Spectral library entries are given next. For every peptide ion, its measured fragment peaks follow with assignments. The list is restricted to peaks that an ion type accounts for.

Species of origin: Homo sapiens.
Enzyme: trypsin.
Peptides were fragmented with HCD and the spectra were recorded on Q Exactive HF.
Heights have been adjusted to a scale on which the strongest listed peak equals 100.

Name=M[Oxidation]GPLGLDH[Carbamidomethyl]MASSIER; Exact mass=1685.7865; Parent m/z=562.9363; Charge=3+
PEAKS
(175.12,40) <y_1+>
(177.07,35) <a_2+>
(205.06,20) <b_2+>
(494.23,21) <y_8++>
(541.60,49) <precursor-CH4SO+++>
(551.75,18) <y_9++>
(557.26,16) <precursor-NH3+++>
(591.31,15) <y_5+>
(636.80,100) <y_11++>
(662.35,35) <y_6+>
(693.35,49) <y_12++>
(741.88,52) <y_13++>
(770.38,31) <y_14++>
(775.37,42) <y_7-H2O+>
(793.39,25) <y_7+>
//
Estimated confidence: strong, 85%